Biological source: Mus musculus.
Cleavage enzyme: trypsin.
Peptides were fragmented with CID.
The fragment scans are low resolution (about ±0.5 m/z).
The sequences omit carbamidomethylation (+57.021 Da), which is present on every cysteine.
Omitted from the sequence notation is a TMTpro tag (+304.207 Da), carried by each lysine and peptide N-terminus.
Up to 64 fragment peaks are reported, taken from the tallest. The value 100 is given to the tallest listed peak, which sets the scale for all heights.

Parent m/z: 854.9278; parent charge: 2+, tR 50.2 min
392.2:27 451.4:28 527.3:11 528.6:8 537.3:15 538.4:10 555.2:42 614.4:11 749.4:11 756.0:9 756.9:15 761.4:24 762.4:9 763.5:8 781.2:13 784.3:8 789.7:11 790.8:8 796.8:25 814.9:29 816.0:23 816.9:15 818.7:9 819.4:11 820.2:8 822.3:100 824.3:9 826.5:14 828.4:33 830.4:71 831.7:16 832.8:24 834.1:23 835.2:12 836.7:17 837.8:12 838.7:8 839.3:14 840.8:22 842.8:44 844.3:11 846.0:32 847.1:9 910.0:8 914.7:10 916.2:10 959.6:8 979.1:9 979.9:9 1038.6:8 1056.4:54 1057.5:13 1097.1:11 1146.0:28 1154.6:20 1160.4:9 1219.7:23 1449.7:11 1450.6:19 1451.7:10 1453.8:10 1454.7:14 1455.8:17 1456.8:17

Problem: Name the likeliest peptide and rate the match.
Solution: SYPES(+79.97)FYK
Probability: 99%

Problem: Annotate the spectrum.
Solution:
392.2 b1
451.4 y1
527.3 a2
528.6 y6-H3PO4^2
537.3 b2-H2O
555.2 b2
614.4 y2
761.4 y3
762.4 y3 13C
781.2 b4
830.4 y4-H3PO4
846.0 precursor-H2O^2
959.6 y5-H3PO4
1056.4 y6-H3PO4
1154.6 y6
1160.4 b7-H3PO4
1219.7 y7-H3PO4

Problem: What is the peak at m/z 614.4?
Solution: The peak at m/z 614.4 comes from y2, that is, the last 2 residues (YK), charge 1+.

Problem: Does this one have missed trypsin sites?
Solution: There are none.

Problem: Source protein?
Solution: Occludin (Ocln, Q61146), residues 334 to 341.

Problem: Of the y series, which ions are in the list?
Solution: y1, y2, y3 and y6.